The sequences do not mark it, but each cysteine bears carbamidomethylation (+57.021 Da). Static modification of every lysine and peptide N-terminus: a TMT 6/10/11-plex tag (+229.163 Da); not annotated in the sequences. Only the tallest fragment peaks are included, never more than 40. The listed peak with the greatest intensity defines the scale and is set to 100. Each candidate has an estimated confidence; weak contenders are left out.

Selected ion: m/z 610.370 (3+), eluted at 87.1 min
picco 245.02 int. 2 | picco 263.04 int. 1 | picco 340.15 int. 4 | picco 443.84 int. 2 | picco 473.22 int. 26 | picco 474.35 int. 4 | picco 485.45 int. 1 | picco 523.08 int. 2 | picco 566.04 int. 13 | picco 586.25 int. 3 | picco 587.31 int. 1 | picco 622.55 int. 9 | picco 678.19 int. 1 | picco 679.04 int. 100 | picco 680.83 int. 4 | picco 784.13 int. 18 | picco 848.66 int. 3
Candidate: AIDKPFLLPIED (high, 99%)
Mods: only the fixed ones
Elemental formula: C81[13C]8H143N15[15N]2O23
Explained intensity: 92%
Backbone bonds with an ion: 5 of 11
Protein match: Elongation factor Tu (tufA, P0A6N3)
Organism: Escherichia coli
Neutral mass: 1828.088 Da
Cleavage: one end was not made by the enzyme
Marked peaks: 263.04 y2 | 473.22 y4 | 474.35 y4 13C | 566.04 b6++ | 586.25 y5 | 587.31 y5 13C | 622.55 b7++ | 679.04 b8++ | 784.13 b10++ | 848.66 b11++

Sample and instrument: Source organism: Escherichia coli. For digestion, trypsin was used. Spectra from Orbitrap Fusion, fragmentation method CID. Fragment masses are of low resolution, good to about 0.5 m/z.